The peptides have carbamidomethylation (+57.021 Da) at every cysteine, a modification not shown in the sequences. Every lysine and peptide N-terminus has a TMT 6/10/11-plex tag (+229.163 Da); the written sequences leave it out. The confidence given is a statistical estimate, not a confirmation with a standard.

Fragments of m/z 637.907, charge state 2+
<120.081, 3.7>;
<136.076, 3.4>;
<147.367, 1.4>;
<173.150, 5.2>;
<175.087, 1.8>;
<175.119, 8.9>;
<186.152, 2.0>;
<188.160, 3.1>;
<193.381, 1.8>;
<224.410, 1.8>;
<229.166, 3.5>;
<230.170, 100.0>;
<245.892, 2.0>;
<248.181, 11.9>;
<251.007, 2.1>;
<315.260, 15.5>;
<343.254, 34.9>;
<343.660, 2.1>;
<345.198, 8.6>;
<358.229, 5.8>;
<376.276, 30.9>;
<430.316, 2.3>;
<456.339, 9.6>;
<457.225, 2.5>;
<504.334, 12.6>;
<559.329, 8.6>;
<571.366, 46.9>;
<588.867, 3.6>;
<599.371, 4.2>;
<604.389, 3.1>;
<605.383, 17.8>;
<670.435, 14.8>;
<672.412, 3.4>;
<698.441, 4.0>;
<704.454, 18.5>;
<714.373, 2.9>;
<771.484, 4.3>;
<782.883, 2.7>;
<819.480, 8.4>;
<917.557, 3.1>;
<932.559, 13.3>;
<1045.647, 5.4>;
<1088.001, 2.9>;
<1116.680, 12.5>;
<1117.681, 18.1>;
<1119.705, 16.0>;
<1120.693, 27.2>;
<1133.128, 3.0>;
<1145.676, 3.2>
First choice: LLDVTQK - 99%
Formula: C52[13C]8H105N11[15N]2O16
Theoretical neutral mass: 1273.8011 Da
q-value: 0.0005
Protein match: Uveal autoantigen with coiled-coil domains and ankyrin repeats (UACA, Q9BZF9)
Species: Homo sapiens
Observed mass: 1273.799 Da
Fragment matches: 230.170 is tag ion | 315.260 is a1 | 343.254 is b1 | 376.276 is y1 | 456.339 is b2 | 504.334 is y2 | 571.366 is b3 | 605.383 is y3 | 670.435 is b4 | 704.454 is y4 | 771.484 is b5 | 819.480 is y5 | 932.559 is y6

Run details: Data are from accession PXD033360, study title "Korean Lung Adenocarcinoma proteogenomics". Sample: Homo sapiens. Experimental condition: material: lung tissue; clinical group: never-smoker lung adenocarcinoma without EGFR or ALK alteration; extract: tryptic peptides, high-pH reversed-phase fraction, global proteome; fraction: 12. Enzymatic digestion was performed using trypsin. Instrument: Q Exactive (fragmentation by HCD).